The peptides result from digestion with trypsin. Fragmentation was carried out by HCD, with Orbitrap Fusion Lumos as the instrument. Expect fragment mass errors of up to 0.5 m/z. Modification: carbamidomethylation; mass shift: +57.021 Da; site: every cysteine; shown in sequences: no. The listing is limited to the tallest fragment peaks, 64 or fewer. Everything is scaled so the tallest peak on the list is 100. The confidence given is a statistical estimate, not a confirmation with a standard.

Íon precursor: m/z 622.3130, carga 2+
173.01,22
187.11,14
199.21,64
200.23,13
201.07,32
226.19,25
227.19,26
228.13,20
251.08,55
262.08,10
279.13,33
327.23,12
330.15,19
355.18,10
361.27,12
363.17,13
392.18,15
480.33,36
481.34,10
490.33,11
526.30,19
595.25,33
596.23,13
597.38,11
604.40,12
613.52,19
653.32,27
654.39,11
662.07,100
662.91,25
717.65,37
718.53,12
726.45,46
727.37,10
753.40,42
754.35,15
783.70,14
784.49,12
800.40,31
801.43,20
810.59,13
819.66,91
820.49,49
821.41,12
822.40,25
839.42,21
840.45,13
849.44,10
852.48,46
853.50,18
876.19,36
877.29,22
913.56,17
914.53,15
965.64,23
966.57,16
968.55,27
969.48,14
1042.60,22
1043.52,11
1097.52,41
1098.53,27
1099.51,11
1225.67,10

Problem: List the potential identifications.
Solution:
  DYLVNLYTDK | almost certain, 99%

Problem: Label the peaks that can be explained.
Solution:
a2	251.08
y7	852.48
y6	753.40
b9	1097.52
b2	279.13
b9 13C	1098.53
y8	965.64
precursor-H2O²⁺	613.52
y4	526.30
y7 13C	853.50
y8 13C	966.57
y6 13C	754.35
b3	392.18
y3	363.17
y2	262.08

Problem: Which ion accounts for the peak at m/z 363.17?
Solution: Ion: y3. m/z: 363.17. Corresponds to the last 3 residues (TDK), charge 1+.

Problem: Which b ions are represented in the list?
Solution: b2, b3 and b9.

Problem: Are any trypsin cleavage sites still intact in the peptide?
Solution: No site was missed.

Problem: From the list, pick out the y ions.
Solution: y2, y3, y4, y6, y7 and y8.